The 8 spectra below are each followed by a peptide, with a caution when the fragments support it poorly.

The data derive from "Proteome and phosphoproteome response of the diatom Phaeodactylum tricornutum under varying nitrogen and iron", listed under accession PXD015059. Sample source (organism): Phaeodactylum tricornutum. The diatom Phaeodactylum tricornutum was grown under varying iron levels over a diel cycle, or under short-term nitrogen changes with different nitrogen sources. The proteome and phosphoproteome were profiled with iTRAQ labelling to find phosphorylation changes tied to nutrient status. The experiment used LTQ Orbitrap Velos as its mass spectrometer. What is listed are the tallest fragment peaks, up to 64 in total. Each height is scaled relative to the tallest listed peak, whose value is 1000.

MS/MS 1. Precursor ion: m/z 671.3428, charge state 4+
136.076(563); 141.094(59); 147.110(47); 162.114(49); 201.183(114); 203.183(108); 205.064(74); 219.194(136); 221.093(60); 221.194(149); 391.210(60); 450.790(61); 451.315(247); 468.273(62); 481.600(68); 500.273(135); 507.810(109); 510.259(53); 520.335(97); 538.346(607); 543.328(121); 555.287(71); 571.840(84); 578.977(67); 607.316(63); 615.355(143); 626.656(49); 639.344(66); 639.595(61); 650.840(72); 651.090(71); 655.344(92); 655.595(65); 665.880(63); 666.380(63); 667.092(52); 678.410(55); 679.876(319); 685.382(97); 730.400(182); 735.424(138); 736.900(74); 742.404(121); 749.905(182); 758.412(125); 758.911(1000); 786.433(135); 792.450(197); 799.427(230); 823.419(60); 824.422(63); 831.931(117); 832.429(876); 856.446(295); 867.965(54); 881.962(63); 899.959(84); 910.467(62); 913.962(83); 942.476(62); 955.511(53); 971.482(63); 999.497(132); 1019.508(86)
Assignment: [iTRAQ8plex]-YK[iTRAQ8plex]NAGSETGM[Oxidation]YGGGM[Oxidation]SK[iTRAQ8plex], probability 99%
Mods: an iTRAQ 8-plex tag on the N-terminus, an iTRAQ 8-plex tag on K2, oxidation on M10, oxidation on M15 and an iTRAQ 8-plex tag on K17
Measured neutral mass: 2681.342 Da
Annotation: y1 at 451.32, y2 at 538.35, y3 at 685.38, y4 at 742.40, y5 at 799.43, y6 at 856.45, y7 at 1019.51, y7 2+ at 510.26, b1 at 468.27, b2 2+ at 450.79, b3 2+ at 507.81, b4 2+ at 543.33, b5 2+ at 571.84, b6 2+ at 615.36, b7 2+ at 679.88, b8 2+ at 730.40, b9 2+ at 758.91, b10 2+ at 832.43, b11 2+ at 913.96, b12 2+ at 942.48, b14 2+ at 999.50, y2-H2O at 520.34, y4-CH4SO at 678.41, y5-CH4SO at 735.42, y5-H2O 2+ at 391.21, y6-CH4SO at 792.45, y7-CH4SO at 955.51, b9-H2O 2+ at 749.91, b10-H2O 2+ at 823.42, precursor-CH4SO 4+ at 655.34, precursor-NH3 4+ at 667.09, GM[Oxidation] internal at 205.06, YG internal at 221.09, imm Y at 136.08, precursor-CH4SO 4+ M+1 at 655.60

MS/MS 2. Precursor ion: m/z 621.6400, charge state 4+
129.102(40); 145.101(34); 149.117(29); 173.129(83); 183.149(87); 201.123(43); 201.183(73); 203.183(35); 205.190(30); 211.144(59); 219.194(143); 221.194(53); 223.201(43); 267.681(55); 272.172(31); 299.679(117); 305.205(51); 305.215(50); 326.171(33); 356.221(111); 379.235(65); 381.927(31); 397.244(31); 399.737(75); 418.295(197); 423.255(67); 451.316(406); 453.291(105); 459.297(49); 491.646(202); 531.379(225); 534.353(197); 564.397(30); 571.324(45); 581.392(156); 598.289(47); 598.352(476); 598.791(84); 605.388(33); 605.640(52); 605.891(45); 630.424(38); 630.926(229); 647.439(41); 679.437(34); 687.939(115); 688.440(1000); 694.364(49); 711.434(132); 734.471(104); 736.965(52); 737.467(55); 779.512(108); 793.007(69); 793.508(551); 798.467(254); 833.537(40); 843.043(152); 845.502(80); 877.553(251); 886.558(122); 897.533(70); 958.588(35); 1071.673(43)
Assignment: [iTRAQ8plex]-ILPTK[iTRAQ8plex]VDPLVSLM[Oxidation]K[iTRAQ8plex] as its M+1 isotope, probability 99%
Mods: an iTRAQ 8-plex tag on the N-terminus, an iTRAQ 8-plex tag on K5, oxidation on M13 and an iTRAQ 8-plex tag on K14
Measured neutral mass: 2482.531 Da (M+1 peak)
Annotation: y1 at 451.32, y2 at 598.35, y2 2+ at 299.68, y3 at 711.43, y3 2+ at 356.22, y4 at 798.47, y4 2+ at 399.74, y5 at 897.53, b1 at 418.30, b2 at 531.38, b5 2+ at 581.39, b6 2+ at 630.93, b7 2+ at 688.44, b8 2+ at 736.97, b9 2+ at 793.51, b10 2+ at 843.04, b11 2+ at 886.56, y2-CH4SO at 534.35, y2-CH4SO 2+ at 267.68, y3-CH4SO at 647.44, y4-CH4SO at 734.47, y5-CH4SO at 833.54, b7-H2O 2+ at 679.44, precursor-CH4SO 4+ at 605.39, SL-CO internal at 173.13, LP-CO internal at 183.15, SL internal at 201.12, LP internal at 211.14, DPL internal at 326.17, PLVS internal at 397.24, PTK[iTRAQ8plex]VD internal at 845.50, whole tag at 305.22, precursor-CH4SO 4+ M+1 at 605.64, precursor-CH4SO 4+ M+2 at 605.89, b8 2+ M+1 at 737.47

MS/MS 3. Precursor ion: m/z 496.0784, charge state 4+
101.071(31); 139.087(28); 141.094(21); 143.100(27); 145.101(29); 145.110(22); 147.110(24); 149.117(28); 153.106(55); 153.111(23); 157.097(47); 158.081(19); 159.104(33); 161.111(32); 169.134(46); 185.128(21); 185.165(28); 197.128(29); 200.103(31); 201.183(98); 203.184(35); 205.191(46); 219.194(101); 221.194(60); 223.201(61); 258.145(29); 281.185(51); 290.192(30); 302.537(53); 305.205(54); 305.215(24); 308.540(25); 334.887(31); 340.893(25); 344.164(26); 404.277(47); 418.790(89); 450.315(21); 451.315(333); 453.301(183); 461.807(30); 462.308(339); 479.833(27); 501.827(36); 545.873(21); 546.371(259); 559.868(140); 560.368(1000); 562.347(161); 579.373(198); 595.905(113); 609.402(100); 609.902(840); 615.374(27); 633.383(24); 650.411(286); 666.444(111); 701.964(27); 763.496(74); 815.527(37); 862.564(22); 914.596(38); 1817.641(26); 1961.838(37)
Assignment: [iTRAQ8plex]-VK[iTRAQ8plex]SPVVIAQK[iTRAQ8plex], probability 99%
Mods: an iTRAQ 8-plex tag on the N-terminus, an iTRAQ 8-plex tag on K2 and an iTRAQ 8-plex tag on K10
Measured neutral mass: 1980.284 Da
Annotation: y1 at 451.32, y2 at 579.37, y2 2+ at 290.19, y3 at 650.41, y4 at 763.50, y5 at 862.56, b1 at 404.28, b2 2+ at 418.79, b3 2+ at 462.31, b5 2+ at 560.37, b6 2+ at 609.90, b7 2+ at 666.44, b8 2+ at 701.96, y2-NH3 at 562.35, y3-NH3 at 633.38, b3-H2O 2+ at 453.30, b4-H2O 2+ at 501.83, PV-CO internal at 169.13, IA internal at 185.13, PV internal at 197.13, AQ internal at 200.10, imm Q at 101.07, whole tag at 305.22

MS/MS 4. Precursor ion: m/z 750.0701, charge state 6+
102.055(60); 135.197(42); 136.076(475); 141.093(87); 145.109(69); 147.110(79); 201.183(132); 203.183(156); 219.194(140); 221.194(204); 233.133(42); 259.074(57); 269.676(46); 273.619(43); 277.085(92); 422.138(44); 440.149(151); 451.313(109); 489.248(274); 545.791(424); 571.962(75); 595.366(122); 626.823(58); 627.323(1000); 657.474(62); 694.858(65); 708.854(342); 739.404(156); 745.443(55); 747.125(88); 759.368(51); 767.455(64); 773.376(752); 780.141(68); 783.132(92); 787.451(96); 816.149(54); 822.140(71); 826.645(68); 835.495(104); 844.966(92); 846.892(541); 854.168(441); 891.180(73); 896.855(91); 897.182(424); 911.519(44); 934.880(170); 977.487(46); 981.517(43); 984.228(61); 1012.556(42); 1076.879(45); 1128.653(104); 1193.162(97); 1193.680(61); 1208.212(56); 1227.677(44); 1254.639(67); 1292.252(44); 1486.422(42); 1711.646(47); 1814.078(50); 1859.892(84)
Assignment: [iTRAQ8plex]-TREGNDLYYEM[Oxidation]IEGGVIK[iTRAQ8plex]IDEK[iTRAQ8plex]TGSTAGSK[iTRAQ8plex] as its M+1 isotope, probability 99%
Mods: an iTRAQ 8-plex tag on the N-terminus, oxidation on M11, an iTRAQ 8-plex tag on K18, an iTRAQ 8-plex tag on K22 and an iTRAQ 8-plex tag on K30
Measured neutral mass: 4494.377 Da (M+1 peak)
Annotation: y1 at 451.31, y2 2+ at 269.68, y3 at 595.37, y5 at 767.46, y7 at 911.52, y8 at 1012.56, y10 2+ at 787.45, y11 2+ at 844.97, y13 3+ at 745.44, y14 3+ at 783.13, y15 3+ at 816.15, y17 3+ at 854.17, y18 3+ at 897.18, y19 3+ at 934.88, b6 at 977.49, b6 2+ at 489.25, b7 2+ at 545.79, b8 2+ at 627.32, b9 2+ at 708.85, b10 2+ at 773.38, b11 2+ at 846.89, EM[Oxidation]-H2O internal at 259.07, EM[Oxidation] internal at 277.09, YEM[Oxidation]-H2O internal at 422.14, YEM[Oxidation] internal at 440.15, imm E at 102.06, imm Y at 136.08

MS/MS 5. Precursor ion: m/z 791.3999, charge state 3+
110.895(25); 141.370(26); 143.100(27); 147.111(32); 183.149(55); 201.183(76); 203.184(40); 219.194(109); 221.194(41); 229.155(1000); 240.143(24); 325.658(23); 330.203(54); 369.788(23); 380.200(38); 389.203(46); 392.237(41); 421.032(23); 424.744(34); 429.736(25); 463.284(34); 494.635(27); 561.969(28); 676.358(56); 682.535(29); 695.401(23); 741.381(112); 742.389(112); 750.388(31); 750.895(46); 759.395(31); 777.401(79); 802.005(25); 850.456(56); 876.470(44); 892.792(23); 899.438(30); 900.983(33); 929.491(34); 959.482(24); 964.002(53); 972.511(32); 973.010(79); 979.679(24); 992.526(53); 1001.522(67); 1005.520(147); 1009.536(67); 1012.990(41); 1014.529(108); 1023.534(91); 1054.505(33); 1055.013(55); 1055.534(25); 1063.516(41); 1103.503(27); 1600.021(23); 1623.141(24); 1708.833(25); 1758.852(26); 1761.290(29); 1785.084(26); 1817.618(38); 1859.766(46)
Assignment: [iTRAQ8plex]-SASGS[Phospho]TVEFK[iTRAQ8plex]DTGSTPI, probability 55%; or [iTRAQ8plex]-SAS[Phospho]GSTVEFK[iTRAQ8plex]DTGSTPI, probability 30%; or [iTRAQ8plex]-SASGST[Phospho]VEFK[iTRAQ8plex]DTGSTPI, probability 15%
Same sequence; the site is what is uncertain.
Measured neutral mass: 2371.178 Da
Annotation for the first candidate: y2 at 229.16, y3 at 330.20, b1 at 392.24, b2 at 463.28, b8 at 1103.50, b11 2+ at 899.44, b5-H3PO4 at 676.36, b6-H3PO4 at 777.40, b7-H3PO4 at 876.47, b8-H3PO4 at 1005.52, b11-H3PO4 2+ at 850.46, b12-H3PO4 2+ at 900.98, b13-H3PO4 2+ at 929.49, b14-H3PO4 2+ at 973.01, b14-H2O 2+ at 1012.99, b15-H3PO4 2+ at 1023.53, b15-H2O 2+ at 1063.52, FK[iTRAQ8plex]D internal at 695.40

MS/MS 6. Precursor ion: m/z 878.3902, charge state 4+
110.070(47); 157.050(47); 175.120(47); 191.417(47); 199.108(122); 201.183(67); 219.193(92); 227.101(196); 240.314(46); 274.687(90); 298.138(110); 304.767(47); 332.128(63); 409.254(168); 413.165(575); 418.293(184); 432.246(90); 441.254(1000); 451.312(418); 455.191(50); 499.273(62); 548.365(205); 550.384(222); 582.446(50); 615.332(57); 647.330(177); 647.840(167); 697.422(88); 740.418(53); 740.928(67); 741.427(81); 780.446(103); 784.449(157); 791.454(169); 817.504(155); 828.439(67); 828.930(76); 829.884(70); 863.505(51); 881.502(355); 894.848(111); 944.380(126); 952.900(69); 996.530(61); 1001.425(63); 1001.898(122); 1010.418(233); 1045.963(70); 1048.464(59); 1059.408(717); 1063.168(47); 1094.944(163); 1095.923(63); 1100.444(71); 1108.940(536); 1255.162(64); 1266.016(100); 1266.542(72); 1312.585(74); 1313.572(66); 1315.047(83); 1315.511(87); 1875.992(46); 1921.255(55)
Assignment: [iTRAQ8plex]-IQEYDDEDGHS[Phospho]DVDDVPEADPSM[Oxidation]VK[iTRAQ8plex] as its M+1 isotope, probability 60%; or [iTRAQ8plex]-IQEY[Phospho]DDEDGHSDVDDVPEADPSM[Oxidation]VK[iTRAQ8plex] as its M+1 isotope, probability 40%
Same sequence; the site is what is uncertain.
Measured neutral mass: 3509.532 Da (M+1 peak)
Annotation for the first candidate: y1 at 451.31, y2 at 550.38, y3 at 697.42, y4 at 784.45, y5 at 881.50, y5 2+ at 441.25, y6 at 996.53, y9 2+ at 647.33, b1 at 418.29, b8 at 1312.59, b12 2+ at 894.85, b13 2+ at 944.38, b14 2+ at 1001.90, b15 2+ at 1059.41, b16 2+ at 1108.94, y5-CH4SO at 817.50, y5-H2O at 863.51, y5-CH4SO 2+ at 409.25, y5-H2O 2+ at 432.25, y9-CH4SO 2+ at 615.33, b14-H3PO4 2+ at 952.90, b15-H3PO4 2+ at 1010.42, b16-NH3 2+ at 1100.44, b20-H3PO4 2+ at 1266.02, PE-CO internal at 199.11, PE internal at 227.10, PEA internal at 298.14, PSM[Oxidation] internal at 332.13, PEAD internal at 413.17, imm H at 110.07, y9 2+ M+1 at 647.84, b8 M+1 at 1313.57

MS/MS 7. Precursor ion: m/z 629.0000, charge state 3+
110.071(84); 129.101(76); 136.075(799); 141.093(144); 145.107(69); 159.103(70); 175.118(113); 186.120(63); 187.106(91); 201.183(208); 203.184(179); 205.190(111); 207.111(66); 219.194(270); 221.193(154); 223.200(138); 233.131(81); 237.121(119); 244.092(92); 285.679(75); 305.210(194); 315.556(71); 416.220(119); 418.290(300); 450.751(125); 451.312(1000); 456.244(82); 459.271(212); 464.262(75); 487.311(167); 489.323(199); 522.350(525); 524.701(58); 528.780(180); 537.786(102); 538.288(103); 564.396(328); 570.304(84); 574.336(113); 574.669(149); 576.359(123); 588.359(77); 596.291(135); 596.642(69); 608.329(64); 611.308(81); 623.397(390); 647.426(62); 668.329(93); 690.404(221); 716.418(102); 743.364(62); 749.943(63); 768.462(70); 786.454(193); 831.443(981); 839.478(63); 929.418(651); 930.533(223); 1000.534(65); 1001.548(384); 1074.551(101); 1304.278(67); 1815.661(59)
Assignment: [iTRAQ8plex]-S[Phospho]ITGADVAYTAK[iTRAQ8plex], probability 90%; or [iTRAQ8plex]-SIT[Phospho]GADVAYTAK[iTRAQ8plex], probability 5%
Same sequence; the site is what is uncertain.
Mods: an iTRAQ 8-plex tag on the N-terminus, phosphorylation on S1 and an iTRAQ 8-plex tag on K12
Measured neutral mass: 1883.978 Da
Annotation for the first candidate: y1 at 451.31, y2 at 522.35, y3 at 623.40, y4 at 786.45, b4 at 743.36, b6 at 929.42, y5-H2O at 839.48, b2-H3PO4 at 487.31, b3-H3PO4 at 588.36, b3-H2O at 668.33, b5-H3PO4 at 716.42, b6-H3PO4 at 831.44, b8-H3PO4 at 1001.55, GAD internal at 244.09, imm Y at 136.08, whole tag at 305.21

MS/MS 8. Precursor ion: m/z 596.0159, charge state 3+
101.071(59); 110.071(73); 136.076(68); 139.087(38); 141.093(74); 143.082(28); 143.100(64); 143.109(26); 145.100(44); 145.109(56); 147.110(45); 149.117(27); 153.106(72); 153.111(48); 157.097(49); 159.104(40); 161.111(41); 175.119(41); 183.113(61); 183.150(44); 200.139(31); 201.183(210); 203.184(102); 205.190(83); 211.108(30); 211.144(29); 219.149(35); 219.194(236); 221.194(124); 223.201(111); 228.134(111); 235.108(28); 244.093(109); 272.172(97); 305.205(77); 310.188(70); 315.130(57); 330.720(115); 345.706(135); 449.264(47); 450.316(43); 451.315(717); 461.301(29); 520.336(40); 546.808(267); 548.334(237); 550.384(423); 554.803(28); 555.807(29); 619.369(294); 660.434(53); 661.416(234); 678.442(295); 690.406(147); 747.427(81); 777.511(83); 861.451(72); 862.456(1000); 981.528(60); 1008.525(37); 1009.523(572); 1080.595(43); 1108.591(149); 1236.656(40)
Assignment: [iTRAQ8plex]-SGVAAGDFVQVK[iTRAQ8plex], probability 99%
Mods: an iTRAQ 8-plex tag on the N-terminus and an iTRAQ 8-plex tag on K12
Measured neutral mass: 1785.026 Da
Annotation: y1 at 451.32, y2 at 550.38, y3 at 678.44, y4 at 777.51, b2 at 449.26, b3 at 548.33, b4 at 619.37, b5 at 690.41, b6 at 747.43, b7 at 862.46, b8 at 1009.52, b9 at 1108.59, b10 at 1236.66, y3-H2O at 660.43, y3-NH3 at 661.42, a3 at 520.34, a8 at 981.53, a9 at 1080.60, AA internal at 143.08, GV internal at 157.10, VQ-CO internal at 200.14, VQ internal at 228.13, AGD internal at 244.09, AAGD internal at 315.13, imm Q at 101.07